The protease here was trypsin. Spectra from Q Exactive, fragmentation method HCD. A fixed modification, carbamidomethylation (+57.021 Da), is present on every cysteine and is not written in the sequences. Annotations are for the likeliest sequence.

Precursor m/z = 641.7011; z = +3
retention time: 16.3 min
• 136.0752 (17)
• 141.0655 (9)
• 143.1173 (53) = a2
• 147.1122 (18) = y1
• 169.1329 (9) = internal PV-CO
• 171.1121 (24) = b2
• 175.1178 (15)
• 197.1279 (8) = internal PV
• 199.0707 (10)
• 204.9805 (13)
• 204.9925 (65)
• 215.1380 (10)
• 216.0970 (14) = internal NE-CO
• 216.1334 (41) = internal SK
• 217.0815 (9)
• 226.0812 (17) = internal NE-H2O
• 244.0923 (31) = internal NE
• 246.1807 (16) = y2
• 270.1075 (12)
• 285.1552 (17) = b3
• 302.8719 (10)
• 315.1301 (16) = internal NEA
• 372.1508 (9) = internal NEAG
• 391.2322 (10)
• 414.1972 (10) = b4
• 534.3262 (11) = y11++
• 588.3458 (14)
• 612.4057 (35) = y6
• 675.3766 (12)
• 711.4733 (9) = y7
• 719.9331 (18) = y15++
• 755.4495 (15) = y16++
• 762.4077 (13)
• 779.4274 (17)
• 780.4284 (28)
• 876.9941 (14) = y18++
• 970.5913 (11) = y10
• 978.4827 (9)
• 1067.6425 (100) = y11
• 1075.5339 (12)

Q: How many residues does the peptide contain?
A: Residues: 20.

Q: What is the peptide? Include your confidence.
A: AVNEAGVSKPSATVGPVIVK, probability 99%

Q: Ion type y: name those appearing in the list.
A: y1, y2, y6, y7, y10, y11, y15, y16 and y18.

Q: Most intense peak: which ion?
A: You are looking at y11 at m/z 1067.6425, which corresponds to the last 11 residues (PSATVGPVIVK), charge 1+.

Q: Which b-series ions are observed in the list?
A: b2, b3 and b4.